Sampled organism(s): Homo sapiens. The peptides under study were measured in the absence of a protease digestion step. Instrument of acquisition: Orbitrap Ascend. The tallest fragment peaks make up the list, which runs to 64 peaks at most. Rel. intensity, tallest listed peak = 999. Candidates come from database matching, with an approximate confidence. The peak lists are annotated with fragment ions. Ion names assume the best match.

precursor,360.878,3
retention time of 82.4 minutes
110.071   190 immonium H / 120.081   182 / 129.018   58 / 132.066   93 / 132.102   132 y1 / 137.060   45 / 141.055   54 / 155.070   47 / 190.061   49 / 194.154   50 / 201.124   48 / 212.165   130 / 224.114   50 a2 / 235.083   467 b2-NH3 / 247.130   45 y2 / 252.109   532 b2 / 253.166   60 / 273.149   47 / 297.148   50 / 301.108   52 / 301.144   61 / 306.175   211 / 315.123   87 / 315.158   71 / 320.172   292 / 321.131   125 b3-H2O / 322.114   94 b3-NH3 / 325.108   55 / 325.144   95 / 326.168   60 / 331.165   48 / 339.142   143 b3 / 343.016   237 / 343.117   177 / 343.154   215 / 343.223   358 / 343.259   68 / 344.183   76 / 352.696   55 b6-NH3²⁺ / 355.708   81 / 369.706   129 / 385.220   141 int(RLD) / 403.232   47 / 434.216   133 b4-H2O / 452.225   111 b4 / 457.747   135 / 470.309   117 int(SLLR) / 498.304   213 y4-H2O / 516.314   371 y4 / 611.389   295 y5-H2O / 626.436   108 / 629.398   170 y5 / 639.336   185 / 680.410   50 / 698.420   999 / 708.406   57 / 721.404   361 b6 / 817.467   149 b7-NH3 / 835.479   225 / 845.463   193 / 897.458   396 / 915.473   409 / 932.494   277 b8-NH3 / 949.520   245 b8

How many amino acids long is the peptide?
The peptide is 9 residues long.

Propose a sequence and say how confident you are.
* NHSLLRLDL (secure)

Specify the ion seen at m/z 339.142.
At m/z 339.142 the ion is b3, which denotes the first 3 residues (NHS), charge 1+.

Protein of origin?
Protein phosphatase 1 regulatory subunit 37 (PPP1R37, O75864), residues 416 to 424.